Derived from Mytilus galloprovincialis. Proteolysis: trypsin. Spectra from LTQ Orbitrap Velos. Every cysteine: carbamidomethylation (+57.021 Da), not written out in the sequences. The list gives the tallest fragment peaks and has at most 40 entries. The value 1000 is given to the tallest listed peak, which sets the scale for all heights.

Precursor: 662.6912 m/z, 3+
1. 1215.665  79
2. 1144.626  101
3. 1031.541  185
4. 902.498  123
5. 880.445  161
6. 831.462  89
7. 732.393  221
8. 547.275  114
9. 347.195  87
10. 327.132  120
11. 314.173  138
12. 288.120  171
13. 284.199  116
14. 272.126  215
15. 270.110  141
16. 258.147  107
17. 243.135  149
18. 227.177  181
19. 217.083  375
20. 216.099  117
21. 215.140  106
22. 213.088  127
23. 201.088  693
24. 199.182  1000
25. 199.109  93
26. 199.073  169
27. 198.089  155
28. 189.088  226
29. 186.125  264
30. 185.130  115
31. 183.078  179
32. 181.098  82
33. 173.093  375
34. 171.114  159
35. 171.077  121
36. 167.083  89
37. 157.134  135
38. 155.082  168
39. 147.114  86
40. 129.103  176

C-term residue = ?
Residue: lysine (K).

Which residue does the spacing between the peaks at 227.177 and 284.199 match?
Spacing 57.022 -> glycine (G), residue mass 57.021.

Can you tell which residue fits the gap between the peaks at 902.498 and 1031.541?
Taking the difference yields 129.043, in agreement with glutamate (E), residue mass 129.043.

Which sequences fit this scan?
1) LIGASEAEAIEAVGKAEAEK | 99%

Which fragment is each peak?
199.182 -> a2, 732.393 -> y7, 272.126 -> internal AEA, 1031.541 -> y10, 227.177 -> b2, 129.103 -> y1-H2O, 288.120 -> internal ASE, 880.445 -> y18++, 198.089 -> internal GAS-H2O, 270.110 -> internal ASE-H2O, 314.173 -> internal EAI, 902.498 -> y9, 216.099 -> internal GAS, 284.199 -> b3, 547.275 -> y5, 258.147 -> y2-H2O, 1144.626 -> y11, 831.462 -> y8, 347.195 -> y3, 147.114 -> y1, 1215.665 -> y12

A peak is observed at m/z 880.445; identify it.
m/z: 880.445 | Ion: y18++ | Description: the last 18 residues (GASEAEAIEAVGKAEAEK), charge 2+

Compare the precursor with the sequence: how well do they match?
The error is +10.1 ppm, given a calculated m/z of 662.6845.